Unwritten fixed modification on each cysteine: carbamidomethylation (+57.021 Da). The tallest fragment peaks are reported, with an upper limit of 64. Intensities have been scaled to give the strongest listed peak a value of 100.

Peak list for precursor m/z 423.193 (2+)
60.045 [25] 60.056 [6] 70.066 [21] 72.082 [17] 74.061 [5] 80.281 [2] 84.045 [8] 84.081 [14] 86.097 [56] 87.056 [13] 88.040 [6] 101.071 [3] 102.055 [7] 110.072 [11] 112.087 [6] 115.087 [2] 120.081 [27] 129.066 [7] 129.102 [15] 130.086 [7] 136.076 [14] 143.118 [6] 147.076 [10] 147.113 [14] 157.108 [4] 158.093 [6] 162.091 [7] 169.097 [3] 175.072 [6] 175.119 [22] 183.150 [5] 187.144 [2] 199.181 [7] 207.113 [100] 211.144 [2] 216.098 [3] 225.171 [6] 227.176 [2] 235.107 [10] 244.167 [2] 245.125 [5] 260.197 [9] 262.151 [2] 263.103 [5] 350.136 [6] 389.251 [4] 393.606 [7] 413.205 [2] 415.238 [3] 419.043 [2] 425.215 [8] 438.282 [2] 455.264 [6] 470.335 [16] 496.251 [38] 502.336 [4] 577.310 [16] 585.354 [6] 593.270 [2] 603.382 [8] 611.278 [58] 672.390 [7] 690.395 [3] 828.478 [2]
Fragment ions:
* 207.113 = a2
* 611.278 = y5
* 496.251 = y4
* 120.081 = Imm-F
* 60.045 = a1
* 175.119 = y1
* 136.076 = Imm-Y
* 235.107 = b2
* 425.215 = y3
* 88.040 = Imm-D
* 350.136 = b3
* 158.093 = y1-NH3
* 112.087 = Imm-R-NH3
* 245.125 = y2-NH3
* 263.103 = int. FD
* 157.108 = y1-H2O
* 593.270 = y5-H2O
* 262.151 = y2
Best candidate: SFDAYSR
Confidence: confident
Modifications: none; Formula: C37H52N10O13; Backbone bonds with an ion: 5 of 6; Measured neutral mass: 844.371 Da; Residues whose order the peaks leave open: S1-F2

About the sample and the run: Species of origin: Schistosoma mansoni. Experimental condition: material: esophageal fragment; time: adult, 45 days after mouse infection. Peptides were produced with trypsin as the protease.